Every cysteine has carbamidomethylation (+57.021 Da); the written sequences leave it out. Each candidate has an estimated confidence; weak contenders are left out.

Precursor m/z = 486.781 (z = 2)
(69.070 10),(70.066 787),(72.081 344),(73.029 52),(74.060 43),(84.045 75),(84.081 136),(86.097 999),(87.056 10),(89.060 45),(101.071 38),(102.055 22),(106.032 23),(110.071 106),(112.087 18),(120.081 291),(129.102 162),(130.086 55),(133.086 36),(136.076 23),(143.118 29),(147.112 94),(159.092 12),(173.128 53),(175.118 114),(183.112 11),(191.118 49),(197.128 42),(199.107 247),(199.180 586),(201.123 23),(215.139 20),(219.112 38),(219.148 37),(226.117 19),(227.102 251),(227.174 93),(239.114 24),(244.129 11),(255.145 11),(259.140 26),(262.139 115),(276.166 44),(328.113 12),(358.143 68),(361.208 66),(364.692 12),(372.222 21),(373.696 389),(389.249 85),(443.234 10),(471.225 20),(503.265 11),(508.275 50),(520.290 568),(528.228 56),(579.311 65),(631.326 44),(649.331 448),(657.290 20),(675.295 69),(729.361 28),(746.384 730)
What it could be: {"LIPEMLTR": 0.99}
Molecular formula: C43H77N11O12S; Monoisotopic mass: 971.5474 Da; Intensity explained: 72%; Observed mass: 971.547 Da
Fragment ions: 70.066 [P immonium], 74.060 [T immonium], 84.045 [E-H2O immonium], 86.097 [L/I immonium], 102.055 [E immonium], 112.087 [R-NH3 immonium], 175.118 [y1], 197.128 [LT-H2O internal], 199.107 [PE-CO internal], 199.180 [a2], 215.139 [LT internal], 227.102 [PE internal], 227.174 [b2], 259.140 [y2-NH3], 276.166 [y2], 358.143 [PEM internal], 364.692 [y6-H2O++], 372.222 [y3-NH3], 373.696 [y6++], 389.249 [y3], 471.225 [IPEM internal], 503.265 [y4-NH3], 520.290 [y4], 631.326 [y5-H2O], 649.331 [y5], 729.361 [y6-NH3], 746.384 [y6]

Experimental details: Digested with trypsin.